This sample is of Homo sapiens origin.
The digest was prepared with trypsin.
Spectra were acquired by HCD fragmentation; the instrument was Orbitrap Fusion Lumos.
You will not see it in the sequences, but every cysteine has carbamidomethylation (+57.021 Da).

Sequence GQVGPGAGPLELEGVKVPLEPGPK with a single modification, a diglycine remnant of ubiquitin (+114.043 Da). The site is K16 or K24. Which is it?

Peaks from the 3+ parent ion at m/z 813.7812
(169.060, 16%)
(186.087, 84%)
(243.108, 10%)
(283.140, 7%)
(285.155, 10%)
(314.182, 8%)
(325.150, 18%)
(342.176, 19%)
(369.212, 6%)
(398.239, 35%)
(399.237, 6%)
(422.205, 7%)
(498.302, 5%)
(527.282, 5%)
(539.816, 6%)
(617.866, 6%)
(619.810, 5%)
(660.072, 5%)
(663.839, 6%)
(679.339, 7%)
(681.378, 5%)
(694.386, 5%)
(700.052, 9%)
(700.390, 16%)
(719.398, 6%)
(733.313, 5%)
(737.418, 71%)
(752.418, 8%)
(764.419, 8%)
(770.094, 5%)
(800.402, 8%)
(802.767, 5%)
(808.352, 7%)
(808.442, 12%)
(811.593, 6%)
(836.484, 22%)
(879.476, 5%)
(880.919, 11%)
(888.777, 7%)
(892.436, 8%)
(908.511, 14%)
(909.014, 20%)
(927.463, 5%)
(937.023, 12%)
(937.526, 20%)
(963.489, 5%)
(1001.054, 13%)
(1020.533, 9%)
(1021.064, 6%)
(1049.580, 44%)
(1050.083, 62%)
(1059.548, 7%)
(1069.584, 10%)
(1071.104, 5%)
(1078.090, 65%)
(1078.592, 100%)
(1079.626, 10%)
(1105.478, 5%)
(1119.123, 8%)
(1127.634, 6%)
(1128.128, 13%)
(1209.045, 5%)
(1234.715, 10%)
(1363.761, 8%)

K16 is the modified position, so the peptide reads GQVGPGAGPLELEGVK[GG]VPLEPGPK. A modification at K16 accounts for y4 at 398.239, y7 at 737.418 and y8 at 836.484, whereas one at K24 does not.

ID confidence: 99%
Peak labels: b2-NH3 = 169.06, b2 = 186.09, internal-GPGA = 283.14, b3 = 285.16, a4 = 314.18, b4-NH3 = 325.15, b4 = 342.18, y7++ = 369.21, y4 = 398.24, internal-GVK[GG] = 399.24, b5-NH3 = 422.21, internal-GVK[GG]V = 498.30, y5 = 527.28, y9++ = 539.82, y11++ = 617.87, y7 = 737.42, y8 = 836.48, y16++ = 908.51, y16++ isotope = 909.01, y17++ = 937.02, y17++ isotope = 937.53, b11 = 963.49, y19++ = 1001.05, y20++ = 1049.58, y20++ isotope = 1050.08, b12-NH3 = 1059.55, y21-NH3++ = 1069.58, y21++ = 1078.09, y21++ isotope = 1078.59, y22++ = 1127.63, y22++ isotope = 1128.13, y11 = 1234.72, y12 = 1363.76